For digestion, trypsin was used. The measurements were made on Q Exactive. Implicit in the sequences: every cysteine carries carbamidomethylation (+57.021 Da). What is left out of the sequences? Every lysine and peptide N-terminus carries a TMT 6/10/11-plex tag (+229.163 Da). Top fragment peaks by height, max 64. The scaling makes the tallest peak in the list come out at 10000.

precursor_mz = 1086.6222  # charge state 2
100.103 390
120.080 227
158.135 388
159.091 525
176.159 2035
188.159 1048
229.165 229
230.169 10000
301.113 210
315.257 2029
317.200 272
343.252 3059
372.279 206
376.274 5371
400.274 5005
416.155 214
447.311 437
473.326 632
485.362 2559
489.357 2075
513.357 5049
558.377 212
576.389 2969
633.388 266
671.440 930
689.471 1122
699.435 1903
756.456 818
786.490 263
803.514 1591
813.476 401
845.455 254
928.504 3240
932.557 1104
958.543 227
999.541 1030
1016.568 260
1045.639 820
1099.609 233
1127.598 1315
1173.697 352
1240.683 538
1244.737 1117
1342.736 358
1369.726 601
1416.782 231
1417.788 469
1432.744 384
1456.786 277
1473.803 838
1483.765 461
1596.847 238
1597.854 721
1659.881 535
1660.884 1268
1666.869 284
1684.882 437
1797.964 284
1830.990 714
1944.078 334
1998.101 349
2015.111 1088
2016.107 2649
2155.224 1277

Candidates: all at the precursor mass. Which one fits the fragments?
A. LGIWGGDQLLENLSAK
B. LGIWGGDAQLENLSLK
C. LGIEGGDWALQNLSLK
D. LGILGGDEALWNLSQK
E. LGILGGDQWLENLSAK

It is B, LGIWGGDAQLENLSLK. Matched ions (b and y): 13 for A, 25 for B, 16 for C, 6 for D and 7 for E.

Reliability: very strong, 99%
Assignments: 159.091 -> immonium W | 230.169 -> tag ion | 301.113 -> int GGDA | 315.257 -> a1 | 343.252 -> b1 | 372.279 -> a2 | 376.274 -> y1 | 400.274 -> b2 | 416.155 -> int WGGD | 485.362 -> a3 | 489.357 -> y2 | 513.357 -> b3 | 558.377 -> y3-18 | 576.389 -> y3 | 671.440 -> a4 | 689.471 -> y4 | 699.435 -> b4 | 756.456 -> b5 | 786.490 -> y5-17 | 803.514 -> y5 | 813.476 -> b6 | 928.504 -> b7 | 932.557 -> y6 | 999.541 -> b8 | 1045.639 -> y7 | 1099.609 -> a9 | 1127.598 -> b9 | 1173.697 -> y8 | 1240.683 -> b10 | 1244.737 -> y9 | 1342.736 -> y10-17 | 1369.726 -> b11 | 1416.782 -> y11 | 1456.786 -> y12-17 | 1473.803 -> y12 | 1483.765 -> b12 | 1596.847 -> b13 | 1659.881 -> y13 | 1666.869 -> b14-17